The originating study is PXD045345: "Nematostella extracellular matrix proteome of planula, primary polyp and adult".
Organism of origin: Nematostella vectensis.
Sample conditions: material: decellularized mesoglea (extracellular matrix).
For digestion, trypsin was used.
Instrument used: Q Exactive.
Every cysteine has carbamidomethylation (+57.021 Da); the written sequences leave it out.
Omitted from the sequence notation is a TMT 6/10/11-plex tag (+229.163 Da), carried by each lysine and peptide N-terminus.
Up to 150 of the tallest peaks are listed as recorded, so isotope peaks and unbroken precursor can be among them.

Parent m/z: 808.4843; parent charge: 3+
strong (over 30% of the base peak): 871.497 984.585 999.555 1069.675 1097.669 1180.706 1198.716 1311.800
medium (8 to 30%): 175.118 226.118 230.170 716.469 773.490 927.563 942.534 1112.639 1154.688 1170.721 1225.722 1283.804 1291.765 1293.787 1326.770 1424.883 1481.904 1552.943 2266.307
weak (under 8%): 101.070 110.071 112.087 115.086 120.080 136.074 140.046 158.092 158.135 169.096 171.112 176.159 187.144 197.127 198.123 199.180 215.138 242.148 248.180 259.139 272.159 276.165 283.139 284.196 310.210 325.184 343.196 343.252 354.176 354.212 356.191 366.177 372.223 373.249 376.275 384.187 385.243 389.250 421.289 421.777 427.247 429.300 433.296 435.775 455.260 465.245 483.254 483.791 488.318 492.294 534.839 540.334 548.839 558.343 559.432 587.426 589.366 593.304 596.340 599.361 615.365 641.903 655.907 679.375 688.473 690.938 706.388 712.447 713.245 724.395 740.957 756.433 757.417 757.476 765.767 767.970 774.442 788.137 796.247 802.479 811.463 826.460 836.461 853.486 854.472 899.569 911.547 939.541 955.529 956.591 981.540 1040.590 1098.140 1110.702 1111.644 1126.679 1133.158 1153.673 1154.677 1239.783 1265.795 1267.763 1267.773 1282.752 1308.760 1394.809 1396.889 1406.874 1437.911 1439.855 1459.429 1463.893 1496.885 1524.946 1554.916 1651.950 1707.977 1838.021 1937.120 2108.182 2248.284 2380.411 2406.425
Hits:
1. KEGPGGITLIGAPQGTVLTR (confidence 99%)
Modifications: only the fixed ones | Formula: C102[13C]8H189N27[15N]2O31 | Explained intensity: 84% | Bonds covered: 18 of 19 | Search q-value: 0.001 | Protein match: Fibrillar collagen NC1 domain-containing protein (NEMVEDRAFT_v1g240903, A7RV65) | Protein positions: 95-114 | Taxon: Nematostella vectensis | Measured neutral mass: 2422.431 Da | Cleavage: one end was not made by the enzyme
Fragment assignments: 175.118 is y1, 276.165 is y2, 389.250 is y3, 488.318 is y4, 589.366 is y5, 774.442 is y7, 871.497 is y8, 942.534 is y9, 999.555 is y10, 1112.639 is y11, 1225.722 is y12, 1326.770 is y13, 1439.855 is y14, 1496.885 is y15, 1707.977 is y18, 587.426 is b1, 716.469 is b2, 773.490 is b3, 435.775 is b4++, 927.563 is b5, 984.585 is b6, 1097.669 is b7, 1198.716 is b8, 1311.800 is b9, 1424.883 is b10, 1481.904 is b11, 1552.943 is b12, 158.092 is y1-NH3, 259.139 is y2-NH3, 372.223 is y3-NH3, 756.433 is y7-H2O, 757.417 is y7-NH3, 853.486 is y8-H2O, 854.472 is y8-NH3, 427.247 is y8-H2O++, 981.540 is y10-H2O, 1308.760 is y13-H2O, 483.791 is b6-H2O++, 540.334 is b7-H2O++, 1180.706 is b8-H2O, 1293.787 is b9-H2O, 1406.874 is b10-H2O, 1463.893 is b11-H2O, 767.970 is b12-H2O++, 559.432 is a1, 688.473 is a2, 899.569 is a5, 956.591 is a6, 1069.675 is a7, 1170.721 is a8, 1283.804 is a9, 1396.889 is a10, 1524.946 is a12, 802.479 is p-H2O+++, 169.096 is int. AP, 171.112 is int. GI, 187.144 is int. IT-CO, 197.127 is int. IT-H2O, 198.123 is int. PQ-CO, 215.138 is int. IT, 226.118 is int. PQ, 242.148 is int. IGA, 272.159 is int. GIT, 283.139 is int. PQG, 284.196 is int. LIG, 325.184 is int. PGGI, 354.176 is int. GAPQ, 384.187 is int. PQGT, 385.243 is int. GITL, 483.254 is int. PQGTV, 596.340 is int. PQGTVL, 101.070 is immonium Q, 112.087 is immonium R-NH3, 230.170 is cleaved tag